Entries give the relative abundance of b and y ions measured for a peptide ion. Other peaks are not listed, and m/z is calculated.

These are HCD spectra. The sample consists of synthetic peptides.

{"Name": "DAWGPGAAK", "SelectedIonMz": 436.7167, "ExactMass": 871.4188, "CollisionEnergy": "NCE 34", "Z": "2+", "m_z": [147.11, 187.07, 218.15, 222.13, 289.19, 346.21, 373.15, 379.20, 430.17, 443.26, 500.28, 686.36, 757.40], "rel_int": [25, 13, 30, 3, 8, 7, 1, 1, 4, 44, 100, 29, 2], "label": ["y1", "b2", "y2", "y5++", "y3", "y4", "b3", "y8++", "b4", "y5", "y6", "y7", "y8"]}

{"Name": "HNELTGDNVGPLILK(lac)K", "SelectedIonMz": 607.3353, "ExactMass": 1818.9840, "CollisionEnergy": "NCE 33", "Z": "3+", "m_z": [147.11, 252.11, 298.15, 347.23, 381.15, 392.27, 420.78, 441.19, 460.31, 490.73, 494.24, 519.24, 573.40, 595.28, 652.30, 686.48, 767.33, 783.53, 837.45, 840.56, 881.37, 939.62, 980.44, 1037.46, 1247.60], "rel_int": [29, 16, 4, 42, 13, 26, 6, 3, 43, 9, 27, 2, 41, 17, 9, 23, 37, 50, 6, 84, 100, 4, 13, 16, 3], "label": ["y1", "b2", "b5++", "y2", "b3", "y6++", "y7++", "b8++", "y3", "b9++", "b4", "b10++", "y4", "b5", "b6", "y5", "b7", "y6", "b15++", "y7", "b8", "y8", "b9", "b10", "b12"]}

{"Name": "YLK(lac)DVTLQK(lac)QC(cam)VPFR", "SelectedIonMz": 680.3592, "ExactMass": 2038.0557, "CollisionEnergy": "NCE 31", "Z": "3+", "m_z": [175.12, 210.12, 259.66, 277.15, 322.19, 396.71, 419.24, 477.27, 518.31, 567.79, 592.30, 617.34, 674.86, 678.34, 681.37, 691.37, 792.41, 881.96, 905.50, 1033.56, 1134.57, 1233.67, 1247.66], "rel_int": [25, 5, 1, 8, 7, 1, 100, 24, 23, 3, 19, 6, 3, 2, 39, 13, 12, 1, 5, 6, 1, 1, 1], "label": ["y1", "y3++", "y4++", "b2", "y2", "b6++", "y3", "b3", "y4", "y8++", "b4", "b9++", "y10++", "y5", "b10++", "b5", "b6", "y13++", "b7", "b8", "y8", "b9", "y9"]}

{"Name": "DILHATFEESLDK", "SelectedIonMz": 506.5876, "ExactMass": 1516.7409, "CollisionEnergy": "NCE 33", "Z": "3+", "m_z": [147.11, 229.12, 262.14, 326.18, 375.22, 434.21, 462.26, 479.26, 550.30, 588.78, 591.30, 645.32, 651.35, 720.34, 798.41, 867.41, 968.46, 1039.49], "rel_int": [52, 24, 100, 12, 30, 5, 77, 39, 33, 27, 62, 9, 54, 45, 9, 15, 14, 52], "label": ["y1", "b2", "y2", "b6++", "y3", "y7++", "y4", "b4", "b5", "y10++", "y5", "y11++", "b6", "y6", "b7", "y7", "y8", "y9"]}

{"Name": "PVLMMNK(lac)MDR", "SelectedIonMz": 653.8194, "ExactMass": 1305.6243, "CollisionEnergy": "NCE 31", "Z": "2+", "m_z": [175.12, 197.13, 290.15, 310.21, 421.19, 441.25, 572.29, 621.30, 735.35, 866.39, 886.45, 997.43, 1017.49, 1110.51, 1209.58], "rel_int": [48, 100, 8, 45, 9, 18, 4, 6, 16, 44, 2, 63, 1, 68, 10], "label": ["y1", "b2", "y2", "b3", "y3", "b4", "b5", "y4", "y5", "y6", "b7", "y7", "b8", "y8", "y9"]}

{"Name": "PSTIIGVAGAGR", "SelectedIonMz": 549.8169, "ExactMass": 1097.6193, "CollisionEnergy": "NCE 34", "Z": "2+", "m_z": [175.12, 185.09, 232.14, 286.14, 303.18, 350.71, 360.20, 399.22, 431.24, 512.31, 530.30, 569.33, 587.33, 700.41, 813.49, 914.54, 924.51, 1001.57], "rel_int": [11, 13, 2, 31, 1, 1, 8, 17, 17, 3, 10, 1, 100, 80, 23, 27, 1, 30], "label": ["y1", "b2", "y2", "b3", "y3", "y8++", "y4", "b4", "y5", "b5", "y6", "b6", "y7", "y8", "y9", "y10", "b11", "y11"]}

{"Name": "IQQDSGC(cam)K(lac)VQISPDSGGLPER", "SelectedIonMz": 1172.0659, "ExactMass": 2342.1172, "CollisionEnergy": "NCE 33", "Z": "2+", "m_z": [175.12, 242.15, 304.16, 370.21, 401.21, 485.24, 514.30, 571.32, 572.27, 628.34, 629.29, 715.37, 830.40, 927.45, 1014.49, 1127.57, 1255.63, 1354.70, 1554.81, 1771.86], "rel_int": [11, 16, 1, 5, 36, 3, 4, 4, 2, 7, 2, 39, 5, 59, 100, 33, 46, 29, 9, 4], "label": ["y1", "b2", "y2", "b3", "y3", "b4", "y4", "y5", "b5", "y6", "b6", "y7", "y8", "y9", "y10", "y11", "y12", "y13", "y14", "y16"]}

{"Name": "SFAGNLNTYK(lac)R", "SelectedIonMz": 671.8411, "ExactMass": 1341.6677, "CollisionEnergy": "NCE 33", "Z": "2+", "m_z": [175.12, 235.11, 306.14, 363.17, 375.24, 433.74, 477.21, 538.30, 590.29, 639.35, 753.39, 866.47, 980.52, 1037.54, 1108.57], "rel_int": [27, 66, 10, 3, 14, 2, 2, 20, 4, 34, 100, 50, 29, 84, 94], "label": ["y1", "b2", "b3", "b4", "y2", "y6++", "b5", "y3", "b6", "y4", "y5", "y6", "y7", "y8", "y9"]}

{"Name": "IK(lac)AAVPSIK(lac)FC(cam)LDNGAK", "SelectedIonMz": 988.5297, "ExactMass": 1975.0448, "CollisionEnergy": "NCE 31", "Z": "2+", "m_z": [147.11, 218.15, 275.17, 314.21, 385.24, 389.21, 456.28, 504.24, 555.35, 562.77, 617.33, 662.83, 739.43, 852.52, 1421.71, 1520.78], "rel_int": [15, 4, 2, 96, 95, 17, 100, 7, 27, 28, 18, 1, 1, 1, 4, 4], "label": ["y1", "y2", "y3", "b2", "b3", "y4", "b4", "y5", "b5", "y9++", "y6", "y11++", "b7", "b8", "y12", "y13"]}